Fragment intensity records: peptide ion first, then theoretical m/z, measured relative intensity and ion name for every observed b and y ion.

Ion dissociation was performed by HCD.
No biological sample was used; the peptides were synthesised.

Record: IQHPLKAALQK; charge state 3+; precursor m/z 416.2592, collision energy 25
147.1128[8] "y1"
242.1499[21] "b2"
265.6685[2] "y5 2+"
275.1714[4] "y2"
329.7159[4] "y6 2+"
359.2239[4] "b6 2+"
379.2088[19] "b3"
388.2554[6] "y3"
394.7425[4] "b7 2+"
430.2610[3] "b8 2+"
434.7844[43] "y8 2+"
459.2926[9] "y4"
486.8031[2] "b9 2+"
503.3138[100] "y9 2+"
530.3297[21] "y5"
550.8324[3] "b10 2+"
567.3431[36] "y10 2+"
589.3456[7] "b5"
658.4246[10] "y6"
717.4406[2] "b6"
771.5087[6] "y7"
859.5148[3] "b8"
868.5615[27] "y8"

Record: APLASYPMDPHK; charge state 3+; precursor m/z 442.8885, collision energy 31
147.1128[10] "y1"
169.0972[18] "b2"
191.1159[12] "y3 2+"
248.6293[1] "y4 2+"
282.1812[26] "b3"
284.1717[22] "y2"
353.2183[7] "b4"
362.6760[44] "y6 2+"
381.2245[100] "y3"
440.2504[10] "b5"
444.2076[6] "y7 2+"
496.2514[17] "y4"
523.2422[2] "y9 2+"
579.7842[2] "y10 2+"
603.3137[12] "b6"
627.2919[27] "y5"
628.3106[7] "y11 2+"
724.3447[82] "y6"
887.4080[8] "y7"
974.4400[10] "y8"
1045.4772[8] "y9"

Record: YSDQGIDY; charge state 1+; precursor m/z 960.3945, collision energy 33
182.0812[10] "y1"
251.1026[100] "b2"
297.1081[53] "y2"
366.1296[65] "b3"
410.1922[6] "y3"
494.1881[47] "b4"
551.2096[88] "b5"
595.2722[6] "y5"
664.2937[12] "b6"
779.3206[11] "b7"

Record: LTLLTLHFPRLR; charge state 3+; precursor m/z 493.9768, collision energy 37
175.1190[67] "y1"
215.1390[44] "b2"
288.2030[17] "y2"
328.2231[9] "b3"
413.2458[27] "y6 2+"
469.7878[24] "y7 2+"
470.2867[15] "b8 2+"
520.3116[78] "y8 2+"
541.3569[34] "y4"
542.3548[5] "b5"
576.8536[82] "y9 2+"
633.3957[100] "y10 2+"
683.9195[60] "y11 2+"
688.4253[24] "y5"
825.4842[18] "y6"
938.5683[3] "y7"

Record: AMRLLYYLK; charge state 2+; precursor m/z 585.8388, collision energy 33
147.1128[73] "y1"
203.0849[2] "b2"
260.1969[42] "y2"
359.1860[7] "b3"
374.7124[6] "b6 2+"
423.2602[13] "y3"
456.2440[5] "b7 2+"
472.2701[5] "b4"
550.3203[1] "y8 2+"
585.3541[26] "b5"
699.4076[2] "y5"
748.4174[69] "b6"
812.4916[3] "y6"
911.4808[100] "b7"
968.5928[1] "y7"
1024.5648[44] "b8"

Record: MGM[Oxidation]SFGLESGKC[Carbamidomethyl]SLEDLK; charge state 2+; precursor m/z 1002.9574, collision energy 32
147.1128[53] "y1"
189.0692[18] "b2"
260.1969[100] "y2"
336.1046[35] "b3"
375.2238[29] "y3"
423.1367[18] "b4"
504.2664[35] "y4"
570.2051[18] "b5"
617.3505[18] "y5"
704.3825[29] "y6"
718.3585[12] "y13 2+"
740.3106[6] "b7"
791.8927[24] "y14 2+"
835.4087[35] "y15 2+"
864.4131[41] "y7"
869.3532[12] "b8"
873.3626[18] "b16 2+"
908.9264[12] "y16 2+"
937.4371[18] "y17 2+"
956.3852[12] "b9"
992.5081[12] "y8"
1049.5295[41] "y9"
1136.5616[82] "y10"
1265.6042[65] "y11"
1378.6882[29] "y12"
1435.7097[82] "y13"
1669.8102[18] "y15"
1745.7179[18] "b16"

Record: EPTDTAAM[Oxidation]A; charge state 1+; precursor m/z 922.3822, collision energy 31
227.1026[6] "b2"
237.0903[100] "y2"
308.1275[84] "y3"
328.1503[6] "b3"
379.1646[39] "y4"
443.1772[19] "b4"
480.2122[35] "y5"
544.2249[39] "b5"
595.2392[10] "y6"
615.2620[74] "b6"
686.2991[77] "b7"
793.3397[13] "y8"
833.3345[26] "b8"

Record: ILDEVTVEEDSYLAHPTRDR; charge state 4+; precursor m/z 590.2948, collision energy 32
175.1190[27] "y1"
227.1754[14] "b2"
322.6774[2] "y5 2+"
342.2024[8] "b3"
391.2068[7] "y6 2+"
426.7254[17] "y7 2+"
471.2449[11] "b4"
483.2674[27] "y8 2+"
564.7991[22] "y9 2+"
570.3134[9] "b5"
608.3151[53] "y10 2+"
644.3475[7] "y5"
665.8286[45] "y11 2+"
671.3610[7] "b6"
730.3499[53] "y12 2+"
794.8712[100] "y13 2+"
844.4053[33] "y14 2+"
894.9292[50] "y15 2+"
944.4634[10] "y16 2+"